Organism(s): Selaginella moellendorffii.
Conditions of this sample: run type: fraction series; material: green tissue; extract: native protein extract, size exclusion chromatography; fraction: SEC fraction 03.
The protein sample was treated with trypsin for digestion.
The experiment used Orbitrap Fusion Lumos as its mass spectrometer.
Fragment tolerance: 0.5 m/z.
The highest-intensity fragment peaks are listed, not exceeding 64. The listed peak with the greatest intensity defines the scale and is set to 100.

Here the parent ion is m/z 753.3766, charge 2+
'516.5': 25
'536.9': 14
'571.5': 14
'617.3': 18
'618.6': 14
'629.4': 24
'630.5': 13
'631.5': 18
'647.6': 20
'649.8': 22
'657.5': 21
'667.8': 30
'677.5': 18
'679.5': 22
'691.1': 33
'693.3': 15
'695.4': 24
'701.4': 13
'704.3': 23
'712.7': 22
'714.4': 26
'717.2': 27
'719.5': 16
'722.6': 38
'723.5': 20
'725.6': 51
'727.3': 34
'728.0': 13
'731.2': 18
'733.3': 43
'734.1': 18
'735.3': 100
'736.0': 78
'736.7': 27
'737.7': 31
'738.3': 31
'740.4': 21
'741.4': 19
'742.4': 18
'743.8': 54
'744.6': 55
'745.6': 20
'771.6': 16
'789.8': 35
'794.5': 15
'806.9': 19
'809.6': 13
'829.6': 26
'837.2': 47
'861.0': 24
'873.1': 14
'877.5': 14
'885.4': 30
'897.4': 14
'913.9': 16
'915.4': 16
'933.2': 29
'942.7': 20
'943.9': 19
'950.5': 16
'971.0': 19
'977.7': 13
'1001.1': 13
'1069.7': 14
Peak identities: 516.5 is y4, 629.4 is y5 +I, 829.6 is y7 +SL, 942.7 is y8 +I, 677.5 is b7, 877.5 is b9 +SL, 744.6 is precursor-H2O 2+, 630.5 is y5 isotope
Putative peptide: GNGTSM[Oxidation]ISLIM[Oxidation]PPR
Chance of being right: 90%
Mods: oxidation on M6 and oxidation on M11 | Theoretical neutral mass: 1504.7378 Da | Share of listed intensity explained: 12% | Cleavages seen: 4 of 13 | Residues the ladder does not order: G1-M6, S8-L9, M11-R14